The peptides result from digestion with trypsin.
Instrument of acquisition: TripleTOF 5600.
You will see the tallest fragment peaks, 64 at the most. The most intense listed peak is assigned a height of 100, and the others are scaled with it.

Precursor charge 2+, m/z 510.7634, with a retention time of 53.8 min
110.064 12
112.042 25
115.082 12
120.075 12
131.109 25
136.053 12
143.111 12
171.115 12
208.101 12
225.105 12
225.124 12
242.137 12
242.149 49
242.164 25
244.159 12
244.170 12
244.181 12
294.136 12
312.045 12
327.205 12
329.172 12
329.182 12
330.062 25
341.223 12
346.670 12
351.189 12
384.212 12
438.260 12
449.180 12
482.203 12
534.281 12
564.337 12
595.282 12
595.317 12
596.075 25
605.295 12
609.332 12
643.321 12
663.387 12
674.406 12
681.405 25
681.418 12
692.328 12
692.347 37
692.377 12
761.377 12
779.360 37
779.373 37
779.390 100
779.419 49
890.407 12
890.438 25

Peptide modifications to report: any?
Yes, the peptide is modified: phosphorylation on T7.

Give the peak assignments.
b2-17: 225.124
b2: 242.149
y2: 244.170
y3-98: 327.205
b3: 329.182
y6(2+): 346.670
int(PLGT[+79.9663]): 449.180
y4: 482.203
y5: 595.282
y7-98: 681.405
y6: 692.347
y7: 779.373
y8-17: 890.407

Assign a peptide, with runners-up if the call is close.
* LQSPLGT[+79.9663]PK (0.99)

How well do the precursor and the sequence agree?
Theoretical m/z = 510.7599, thus error = +6.8 ppm.

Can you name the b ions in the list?
b2 and b3.